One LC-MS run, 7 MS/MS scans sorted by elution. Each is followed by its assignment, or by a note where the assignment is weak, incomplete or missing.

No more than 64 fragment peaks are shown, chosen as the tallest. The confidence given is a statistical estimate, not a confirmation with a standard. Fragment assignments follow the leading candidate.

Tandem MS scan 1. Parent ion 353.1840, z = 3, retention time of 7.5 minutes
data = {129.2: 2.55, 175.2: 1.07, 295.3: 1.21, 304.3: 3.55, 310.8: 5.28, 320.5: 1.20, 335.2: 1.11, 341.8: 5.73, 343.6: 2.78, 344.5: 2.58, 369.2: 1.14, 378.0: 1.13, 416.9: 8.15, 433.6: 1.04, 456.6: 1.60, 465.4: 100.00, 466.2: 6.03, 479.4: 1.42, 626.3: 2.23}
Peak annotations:
- y2, 304.3
- y7 2+, 416.9
- y8 2+, 465.4
- y8 3+, 310.8
Match: KPGGEREER
Estimated confidence: almost certain, 99%
Next best: none close
Modified residues: none | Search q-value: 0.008

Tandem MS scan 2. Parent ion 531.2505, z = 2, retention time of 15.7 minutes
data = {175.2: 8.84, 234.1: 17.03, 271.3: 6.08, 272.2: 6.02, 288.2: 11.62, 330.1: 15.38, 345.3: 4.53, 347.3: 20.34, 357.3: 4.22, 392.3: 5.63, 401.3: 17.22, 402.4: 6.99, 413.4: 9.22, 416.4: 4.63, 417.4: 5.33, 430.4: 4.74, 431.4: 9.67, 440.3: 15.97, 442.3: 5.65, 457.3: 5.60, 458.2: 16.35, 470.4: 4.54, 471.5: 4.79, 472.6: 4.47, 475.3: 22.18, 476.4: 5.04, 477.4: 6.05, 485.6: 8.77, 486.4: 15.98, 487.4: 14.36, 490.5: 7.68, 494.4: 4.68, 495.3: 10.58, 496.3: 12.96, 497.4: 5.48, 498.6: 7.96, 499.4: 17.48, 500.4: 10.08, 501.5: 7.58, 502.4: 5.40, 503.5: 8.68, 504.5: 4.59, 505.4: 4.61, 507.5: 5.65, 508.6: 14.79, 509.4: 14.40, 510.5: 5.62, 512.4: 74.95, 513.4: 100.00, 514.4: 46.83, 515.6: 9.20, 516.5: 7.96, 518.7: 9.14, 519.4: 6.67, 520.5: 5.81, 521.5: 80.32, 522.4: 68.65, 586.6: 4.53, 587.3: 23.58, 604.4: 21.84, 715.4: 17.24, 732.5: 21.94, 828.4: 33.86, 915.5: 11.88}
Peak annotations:
- y2, 234.1
- y3, 347.3
- y4, 475.3
- y5, 604.4
- y6, 732.5
- b3, 330.1
- b4, 458.2
- b5, 587.3
- b6, 715.4
- b7, 828.4
- b8, 915.5
- y4-H2O, 457.3
- y7-H2O 2+, 431.4
- y7 2+ or b4-H2O, 440.3
- y4 isotope, 476.4
Match: (-17.03)-QAM(+15.99)QEQLSK
Estimated confidence: almost certain, 99%
Next best: none close
Modified residues: cyclisation to pyroglutamate on the N-terminus and oxidation on M3 | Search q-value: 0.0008

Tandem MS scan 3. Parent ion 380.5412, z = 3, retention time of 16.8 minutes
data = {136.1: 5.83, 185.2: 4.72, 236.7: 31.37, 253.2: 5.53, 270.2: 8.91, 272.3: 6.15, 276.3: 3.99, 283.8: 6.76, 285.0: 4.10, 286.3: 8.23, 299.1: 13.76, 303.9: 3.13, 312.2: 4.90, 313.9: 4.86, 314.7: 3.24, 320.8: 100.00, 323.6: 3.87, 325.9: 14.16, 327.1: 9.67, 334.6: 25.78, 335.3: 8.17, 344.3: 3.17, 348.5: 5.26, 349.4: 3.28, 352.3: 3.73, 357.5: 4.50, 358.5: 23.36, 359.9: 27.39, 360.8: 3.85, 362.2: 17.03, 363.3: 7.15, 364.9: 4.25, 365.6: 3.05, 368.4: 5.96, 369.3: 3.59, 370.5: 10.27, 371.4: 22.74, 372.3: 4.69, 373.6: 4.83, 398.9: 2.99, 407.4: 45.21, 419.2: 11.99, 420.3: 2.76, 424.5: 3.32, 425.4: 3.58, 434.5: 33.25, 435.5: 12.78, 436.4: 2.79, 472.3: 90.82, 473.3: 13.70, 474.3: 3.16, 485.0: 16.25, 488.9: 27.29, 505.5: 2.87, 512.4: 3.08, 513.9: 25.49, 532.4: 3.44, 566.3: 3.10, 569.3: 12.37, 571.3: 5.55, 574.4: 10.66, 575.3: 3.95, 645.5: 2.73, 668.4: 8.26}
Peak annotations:
- y4, 472.3
- y4 2+, 236.7
- y5, 571.3
- y5 2+, 286.3
- y7 2+, 407.4
- b4, 569.3
- b5, 668.4
- b5 2+, 334.6
- b5-H2O 2+, 325.9
- a2, 299.1
- y4 isotope, 473.3
Match: YYNKVPVEK
Estimated confidence: more likely than not, 70%
Next best: none close

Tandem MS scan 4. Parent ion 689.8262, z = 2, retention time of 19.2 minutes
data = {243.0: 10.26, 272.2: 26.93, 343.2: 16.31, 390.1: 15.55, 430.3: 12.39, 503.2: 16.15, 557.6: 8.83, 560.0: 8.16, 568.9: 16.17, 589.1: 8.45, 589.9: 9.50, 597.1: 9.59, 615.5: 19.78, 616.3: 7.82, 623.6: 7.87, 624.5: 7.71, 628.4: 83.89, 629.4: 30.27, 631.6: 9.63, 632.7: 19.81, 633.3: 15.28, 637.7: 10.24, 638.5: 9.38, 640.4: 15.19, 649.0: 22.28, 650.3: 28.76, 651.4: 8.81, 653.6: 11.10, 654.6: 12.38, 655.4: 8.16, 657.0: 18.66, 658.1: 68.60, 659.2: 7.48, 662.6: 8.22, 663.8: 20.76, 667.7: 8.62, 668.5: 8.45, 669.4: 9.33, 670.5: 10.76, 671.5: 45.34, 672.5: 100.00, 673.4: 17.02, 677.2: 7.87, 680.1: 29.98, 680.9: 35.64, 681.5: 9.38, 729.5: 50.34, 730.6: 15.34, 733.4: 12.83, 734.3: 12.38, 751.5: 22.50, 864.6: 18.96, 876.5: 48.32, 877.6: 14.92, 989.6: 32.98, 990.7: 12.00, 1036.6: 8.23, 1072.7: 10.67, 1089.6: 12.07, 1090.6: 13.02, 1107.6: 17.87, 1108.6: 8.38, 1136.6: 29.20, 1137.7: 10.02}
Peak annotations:
- y2, 272.2
- y3, 343.2
- y4, 430.3
- y6, 628.4
- y7, 729.5
- y8, 876.5
- y9, 989.6
- y10, 1136.6
- y10 2+, 568.9
- b3, 390.1
- b4, 503.2
- b5, 650.3
- b6, 751.5
- b9, 1036.6
- b10, 1107.6
- b5-NH3, 633.3
- b6-H2O, 733.4
- b10-H2O, 1089.6
- b10-NH3, 1090.6
- precursor-H2O 2+, 680.9
- y6 isotope, 629.4
- b5 isotope, 651.4
- y7 isotope, 730.6
- y8 isotope, 877.6
- y9 isotope, 990.7
- b10 isotope, 1108.6
- y10 isotope, 1137.7
Match: NQM(+15.99)LM(+15.99)TPTSAPR
Estimated confidence: almost certain, 99%
Next best: none close
Modified residues: oxidation on M3 and oxidation on M5 | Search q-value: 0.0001

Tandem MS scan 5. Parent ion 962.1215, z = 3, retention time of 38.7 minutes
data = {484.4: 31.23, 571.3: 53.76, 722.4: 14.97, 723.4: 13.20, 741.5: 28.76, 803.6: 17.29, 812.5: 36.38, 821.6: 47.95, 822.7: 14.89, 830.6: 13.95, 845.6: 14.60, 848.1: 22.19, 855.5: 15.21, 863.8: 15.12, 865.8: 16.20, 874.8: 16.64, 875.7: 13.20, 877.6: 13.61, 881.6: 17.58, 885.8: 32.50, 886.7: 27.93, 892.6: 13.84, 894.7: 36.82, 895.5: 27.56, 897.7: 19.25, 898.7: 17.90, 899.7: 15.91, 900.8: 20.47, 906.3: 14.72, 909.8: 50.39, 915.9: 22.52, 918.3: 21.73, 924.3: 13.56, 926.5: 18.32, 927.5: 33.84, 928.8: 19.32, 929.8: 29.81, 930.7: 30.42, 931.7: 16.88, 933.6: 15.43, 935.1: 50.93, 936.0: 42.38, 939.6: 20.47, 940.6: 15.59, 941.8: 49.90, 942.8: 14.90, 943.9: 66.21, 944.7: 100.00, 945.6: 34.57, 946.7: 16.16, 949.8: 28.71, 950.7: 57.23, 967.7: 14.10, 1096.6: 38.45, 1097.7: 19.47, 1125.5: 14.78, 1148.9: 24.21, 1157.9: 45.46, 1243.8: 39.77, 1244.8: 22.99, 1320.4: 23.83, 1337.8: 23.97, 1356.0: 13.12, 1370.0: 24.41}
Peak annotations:
- y5, 571.3
- y7, 741.5
- y9, 967.7
- y9 2+, 484.4
- y10, 1096.6
- y11, 1243.8
- y15 2+, 830.6
- b16 2+, 821.6
- b17 2+, 894.7
- b22 2+, 1157.9
- b25 2+, 1320.4
- b26 2+, 1370.0
- b16-H2O 2+, 812.5
- y10 isotope, 1097.7
- y11 isotope, 1244.8
Match: AVM(+15.99)SGIHPAEDTEGTEFEPEGLPEVVK
Estimated confidence: highly likely, 90%
Next best: none close
Modified residues: oxidation on M3 | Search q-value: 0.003

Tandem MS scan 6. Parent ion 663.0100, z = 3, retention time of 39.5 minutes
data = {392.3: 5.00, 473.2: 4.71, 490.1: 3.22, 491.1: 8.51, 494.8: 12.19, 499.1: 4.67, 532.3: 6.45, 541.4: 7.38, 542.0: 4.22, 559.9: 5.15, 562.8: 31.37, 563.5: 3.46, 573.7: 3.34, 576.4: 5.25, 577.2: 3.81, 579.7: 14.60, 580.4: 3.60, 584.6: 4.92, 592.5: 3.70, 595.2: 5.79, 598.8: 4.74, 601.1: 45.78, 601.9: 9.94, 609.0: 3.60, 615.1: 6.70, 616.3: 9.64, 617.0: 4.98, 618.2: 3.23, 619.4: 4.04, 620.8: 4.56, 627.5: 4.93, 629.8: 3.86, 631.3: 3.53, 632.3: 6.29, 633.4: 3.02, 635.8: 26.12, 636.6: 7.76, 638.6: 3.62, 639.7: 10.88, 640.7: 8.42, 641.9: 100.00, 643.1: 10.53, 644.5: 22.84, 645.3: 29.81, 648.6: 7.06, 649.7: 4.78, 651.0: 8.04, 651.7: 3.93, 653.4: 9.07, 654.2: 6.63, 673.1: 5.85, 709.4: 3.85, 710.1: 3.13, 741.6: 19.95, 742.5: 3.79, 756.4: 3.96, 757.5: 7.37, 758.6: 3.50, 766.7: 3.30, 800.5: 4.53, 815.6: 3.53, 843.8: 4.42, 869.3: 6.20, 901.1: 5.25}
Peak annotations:
- y4, 532.3
- y6, 757.5
- y12 2+, 741.6
- y14 3+, 562.8
- y15 3+, 601.1
- b7, 756.4
- b8, 869.3
- y10 2+ or b11 2+, 616.3
- y6 isotope, 758.6
Match: ADDGFHLLLM(+15.99)TPKPM(+15.99)IR
Estimated confidence: highly likely, 90%
Next best: none close
Modified residues: oxidation on M10 and oxidation on M15 | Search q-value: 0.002

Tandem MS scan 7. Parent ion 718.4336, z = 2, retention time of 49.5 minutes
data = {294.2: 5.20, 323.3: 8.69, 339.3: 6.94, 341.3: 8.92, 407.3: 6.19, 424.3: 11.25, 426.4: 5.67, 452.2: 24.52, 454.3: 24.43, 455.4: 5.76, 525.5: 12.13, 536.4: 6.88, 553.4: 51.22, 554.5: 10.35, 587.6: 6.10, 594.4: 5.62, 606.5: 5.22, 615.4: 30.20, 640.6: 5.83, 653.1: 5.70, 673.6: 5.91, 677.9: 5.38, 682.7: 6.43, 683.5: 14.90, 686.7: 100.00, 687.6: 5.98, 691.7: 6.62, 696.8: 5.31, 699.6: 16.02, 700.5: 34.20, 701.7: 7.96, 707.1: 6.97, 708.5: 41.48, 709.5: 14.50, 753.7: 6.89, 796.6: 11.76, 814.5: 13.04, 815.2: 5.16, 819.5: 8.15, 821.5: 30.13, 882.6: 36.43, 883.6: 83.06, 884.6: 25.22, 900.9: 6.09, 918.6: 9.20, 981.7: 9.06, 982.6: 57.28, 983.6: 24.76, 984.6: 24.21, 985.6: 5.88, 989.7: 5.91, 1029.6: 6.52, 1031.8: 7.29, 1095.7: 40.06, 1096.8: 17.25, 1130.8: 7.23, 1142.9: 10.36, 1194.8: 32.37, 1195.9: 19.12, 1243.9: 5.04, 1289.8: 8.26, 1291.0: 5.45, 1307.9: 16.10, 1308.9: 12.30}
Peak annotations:
- y2, 294.2
- y3, 407.3
- y5, 683.5
- y6, 796.6
- y7, 883.6
- y8, 982.6
- y9, 1095.7
- y10, 1194.8
- y11, 1307.9
- b3, 341.3
- b4, 454.3
- b5, 553.4
- b6, 640.6
- b7, 753.7
- b9, 1029.6
- b10, 1142.9
- b11, 1289.8
- b3-H2O, 323.3
- b8-H2O, 882.6
- a4, 426.4
- a5, 525.5
- b4 isotope, 455.4
- b5 isotope, 554.5
- y7 isotope, 884.6
- y8 isotope, 983.6
- y9 isotope, 1096.8
- y10 isotope, 1195.9
- b11 isotope, 1291.0
- y11 isotope, 1308.9
Match: KLVIVSLM(+15.99)ELFK
Estimated confidence: almost certain, 99%
Next best: none close
Modified residues: oxidation on M8 | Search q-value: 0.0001

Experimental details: Sample origin: Homo sapiens. Recorded for this sample: strain: HEK293T; material: cells; treatment: bait: MALAT1-targeting guide RNA; method: CARPID proximity labelling, LC-MS/MS. The peptides result from digestion with trypsin. Fragment tolerance: 0.5 m/z.